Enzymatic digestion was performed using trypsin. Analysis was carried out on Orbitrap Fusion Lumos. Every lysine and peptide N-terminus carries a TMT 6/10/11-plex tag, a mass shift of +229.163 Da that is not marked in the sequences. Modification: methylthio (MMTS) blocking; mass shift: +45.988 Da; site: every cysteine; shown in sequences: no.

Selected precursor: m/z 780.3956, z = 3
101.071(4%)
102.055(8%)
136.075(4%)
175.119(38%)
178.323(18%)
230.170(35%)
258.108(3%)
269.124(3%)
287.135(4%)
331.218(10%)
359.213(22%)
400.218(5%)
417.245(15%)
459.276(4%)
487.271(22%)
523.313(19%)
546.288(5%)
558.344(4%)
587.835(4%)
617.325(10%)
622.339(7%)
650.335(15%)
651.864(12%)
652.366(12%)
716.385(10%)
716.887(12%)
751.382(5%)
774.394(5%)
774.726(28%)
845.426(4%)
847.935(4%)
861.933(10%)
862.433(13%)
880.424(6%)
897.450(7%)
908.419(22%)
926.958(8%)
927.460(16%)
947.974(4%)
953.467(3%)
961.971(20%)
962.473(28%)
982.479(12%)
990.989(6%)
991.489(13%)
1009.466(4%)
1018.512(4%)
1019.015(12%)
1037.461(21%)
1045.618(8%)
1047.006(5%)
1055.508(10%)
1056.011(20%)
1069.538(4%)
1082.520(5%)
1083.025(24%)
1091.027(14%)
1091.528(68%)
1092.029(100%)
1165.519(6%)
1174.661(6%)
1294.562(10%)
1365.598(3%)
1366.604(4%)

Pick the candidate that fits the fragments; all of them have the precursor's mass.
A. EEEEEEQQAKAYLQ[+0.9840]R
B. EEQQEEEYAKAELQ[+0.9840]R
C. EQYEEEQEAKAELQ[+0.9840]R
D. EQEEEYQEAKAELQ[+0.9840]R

Result: C, EQYEEEQEAKAELQ[+0.9840]R. Matched ions (b and y): 9 for A, 16 for B, 26 for C and 23 for D.

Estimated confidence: 0.99
Ion assignments: immonium Q 101.071, immonium E 102.055, immonium Y 136.075, y1 175.119, tag ion 230.170, internal EQ 258.108, y2-17 287.135, a1 331.218, b1 359.213, y3-17 400.218, y3 417.245, a2 459.276, b2 487.271, y7(2+) 523.313, y4 546.288, internal EAK 558.344, y8(2+) 587.835, y5 617.325, a3 622.339, b3 650.335, y9(2+) 651.864, y9(2+) M+1 652.366, y10(2+) 716.385, y10(2+) M+1 716.887, p-18(3+) 774.394, p-17(3+) 774.726, y12(2+) 845.426, b10(2+) 861.933, b10(2+) M+1 862.433, a5 880.424, b11(2+) 897.450, b5 908.419, y13(2+) 926.958, y13(2+) M+1 927.460, b12-17(2+) 953.467, b12(2+) 961.971, b12(2+) M+1 962.473, y14-17(2+) 982.479, y14(2+) 990.989, y14(2+) M+1 991.489, a6 1009.466, b13(2+) 1018.512, b6 1037.461, y7 1045.618, b14(2+) 1083.025, b7 1165.519, y8 1174.661, b8 1294.562, b9 1365.598, b9 M+1 1366.604